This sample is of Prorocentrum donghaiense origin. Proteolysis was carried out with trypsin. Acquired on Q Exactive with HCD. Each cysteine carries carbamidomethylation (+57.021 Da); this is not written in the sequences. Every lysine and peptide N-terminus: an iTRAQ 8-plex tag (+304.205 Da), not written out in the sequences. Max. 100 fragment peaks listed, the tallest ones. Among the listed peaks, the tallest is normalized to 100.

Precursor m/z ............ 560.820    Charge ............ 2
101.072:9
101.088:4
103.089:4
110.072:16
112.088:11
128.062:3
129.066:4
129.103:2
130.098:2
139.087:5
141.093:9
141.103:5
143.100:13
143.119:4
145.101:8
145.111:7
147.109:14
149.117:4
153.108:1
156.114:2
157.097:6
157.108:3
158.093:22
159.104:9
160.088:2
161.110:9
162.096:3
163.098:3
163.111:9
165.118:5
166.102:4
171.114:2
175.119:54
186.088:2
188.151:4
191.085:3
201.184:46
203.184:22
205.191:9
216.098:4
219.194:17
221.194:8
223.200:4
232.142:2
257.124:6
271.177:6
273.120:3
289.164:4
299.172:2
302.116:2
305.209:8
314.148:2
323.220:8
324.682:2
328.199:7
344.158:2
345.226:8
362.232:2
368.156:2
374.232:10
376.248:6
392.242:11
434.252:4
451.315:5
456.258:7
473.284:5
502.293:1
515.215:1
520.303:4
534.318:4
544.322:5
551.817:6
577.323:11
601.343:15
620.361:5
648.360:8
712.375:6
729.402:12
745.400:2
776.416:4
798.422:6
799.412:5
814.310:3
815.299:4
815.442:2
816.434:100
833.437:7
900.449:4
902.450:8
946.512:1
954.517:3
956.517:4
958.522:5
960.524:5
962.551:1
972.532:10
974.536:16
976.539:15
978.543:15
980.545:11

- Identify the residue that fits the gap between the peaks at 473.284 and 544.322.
  Subtraction gives 71.038, which matches the residue mass of alanine (A) (71.037).

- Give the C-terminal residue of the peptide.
  R, arginine.

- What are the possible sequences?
  1) SQGAQGLR | firm, 99%

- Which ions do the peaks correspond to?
  101.07 = immonium Q, 112.09 = immonium R-NH3, 157.11 = y(1)-H2O, 158.09 = y(1)-NH3, 175.12 = y(1), 257.12 = int(QGA), 271.18 = y(2)-NH3, 299.17 = int(QGL), 314.15 = int(GAQG), 328.20 = y(3)-NH3, 345.23 = y(3), 392.24 = b(1), 456.26 = y(4)-NH3, 473.28 = y(4), 502.29 = b(2)-H2O, 520.30 = b(2), 544.32 = y(5), 551.82 = prec-H2O++, 577.32 = b(3), 601.34 = y(6), 648.36 = b(4), 712.38 = y(7)-NH3, 729.40 = y(7), 776.42 = b(5), 815.44 = b(6)-H2O, 833.44 = b(6), 946.51 = b(7)

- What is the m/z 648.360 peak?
  m/z 648.360 is identified as b(4), representing the first 4 residues (SQGA), charge 1+.